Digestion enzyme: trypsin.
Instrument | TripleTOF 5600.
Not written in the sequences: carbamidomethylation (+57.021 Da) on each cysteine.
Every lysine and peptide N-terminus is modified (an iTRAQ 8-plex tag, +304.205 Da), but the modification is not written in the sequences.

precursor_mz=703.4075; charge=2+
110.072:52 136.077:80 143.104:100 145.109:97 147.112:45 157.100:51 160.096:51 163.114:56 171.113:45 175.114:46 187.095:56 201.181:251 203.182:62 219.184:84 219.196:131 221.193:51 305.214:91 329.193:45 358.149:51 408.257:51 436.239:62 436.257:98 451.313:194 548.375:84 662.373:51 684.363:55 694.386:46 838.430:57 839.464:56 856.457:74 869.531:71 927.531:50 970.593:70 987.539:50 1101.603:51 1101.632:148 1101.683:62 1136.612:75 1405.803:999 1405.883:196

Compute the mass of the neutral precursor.
1404.800 Da [(m/z − 1.00728) × 2].

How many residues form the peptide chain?
Peptide length = 7 residues.

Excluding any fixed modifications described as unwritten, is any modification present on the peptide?
None.

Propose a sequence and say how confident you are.
  MTFATVK, high

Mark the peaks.
305.214 = tag ion, 408.257 = a1, 436.257 = b1, 451.313 = y1, 684.363 = b3, 838.430 = b5-H2O, 856.457 = b5, 869.531 = y5, 970.593 = y6

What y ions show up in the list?
y1, y5 and y6.

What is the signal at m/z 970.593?
The peak at m/z 970.593 belongs to y6, i.e. the last 6 residues (TFATVK), charge 1+.

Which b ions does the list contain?
b1, b3 and b5.

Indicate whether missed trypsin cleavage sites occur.
No site was missed.